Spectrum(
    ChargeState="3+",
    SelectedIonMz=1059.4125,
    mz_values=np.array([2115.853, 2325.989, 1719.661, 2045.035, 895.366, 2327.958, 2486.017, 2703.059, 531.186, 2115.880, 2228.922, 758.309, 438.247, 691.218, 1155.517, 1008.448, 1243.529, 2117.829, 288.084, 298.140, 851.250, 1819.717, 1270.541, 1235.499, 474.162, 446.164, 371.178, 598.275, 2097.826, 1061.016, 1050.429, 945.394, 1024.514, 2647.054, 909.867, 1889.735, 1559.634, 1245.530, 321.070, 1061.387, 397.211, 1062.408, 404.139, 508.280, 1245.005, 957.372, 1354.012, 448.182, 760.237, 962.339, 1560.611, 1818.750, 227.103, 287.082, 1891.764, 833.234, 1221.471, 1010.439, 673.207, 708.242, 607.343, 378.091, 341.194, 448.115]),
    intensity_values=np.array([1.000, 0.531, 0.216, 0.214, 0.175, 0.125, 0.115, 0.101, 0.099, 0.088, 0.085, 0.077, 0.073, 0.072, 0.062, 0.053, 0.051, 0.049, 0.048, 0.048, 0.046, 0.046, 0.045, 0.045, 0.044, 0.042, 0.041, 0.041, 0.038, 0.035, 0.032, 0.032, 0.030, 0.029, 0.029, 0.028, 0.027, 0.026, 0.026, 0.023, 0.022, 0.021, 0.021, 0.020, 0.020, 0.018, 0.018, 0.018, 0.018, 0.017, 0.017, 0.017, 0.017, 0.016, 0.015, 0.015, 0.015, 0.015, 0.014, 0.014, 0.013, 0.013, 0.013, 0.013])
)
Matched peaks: y3 (341.194), y4 (438.247), y5 (598.275), y6 (758.309), y7 (895.366), y7++ (448.182), y8 (1008.448), y9 (1155.517), y10 (1270.541), y12 (1559.634), y13 (1719.661), y14 (1818.750), y14++ (909.867), y15 (1889.735), y15++ (945.394), y17 (2115.853), y18 (2228.922), y19 (2325.989), y20 (2486.017), y20++ (1243.529), y22 (2703.059), b3 (288.084), b4 (474.162), b5 (531.186), b6 (691.218), b7 (851.250), b9 (1061.387), y17-H2O (2097.826), b6-H2O (673.207), b7-H2O (833.234), int PE (227.103), int PEA (298.140), int C[Carbamidomethyl]C[Carbamidomethyl] (321.070), int C[Carbamidomethyl]PL (371.178), int GC[Carbamidomethyl]C[Carbamidomethyl] (378.091), int PEAV (397.211), int WGC[Carbamidomethyl] (404.139), int PLPEA (508.280), int PLPEAV (607.343)
Putative peptide: DGDWGC[Carbamidomethyl]C[Carbamidomethyl]PLPEAVC[Carbamidomethyl]C[Carbamidomethyl]EDFIHC[Carbamidomethyl]C[Carbamidomethyl]PHGK
Match probability: 99%
Next best: none in contention
Chemical formula: C131H190N38O43S6
Theoretical neutral mass: 3175.2173 Da
Explained intensity: 78%
Bonds covered: 19 of 25
Neutral mass: 3175.216 Da
Residues whose order the peaks leave open: D1-D3, P10-E11, C15-E16, H24-K26

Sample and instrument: The biological source of the sample is Danio rerio. Homogenized mandible tissue protein (200 µg) digested by FASP with LysC and trypsin, C18 desalted; nanoUPLC 180 min reversed-phase gradient on Q Exactive HF, positive ESI, Top15 data-dependent HCD. Conditions of this sample: material: regenerating mandible tissue. Proteolysis was carried out with trypsin. Source instrument: Q Exactive HF. Fragments with a clear isotope pattern were recalculated as singly charged ions.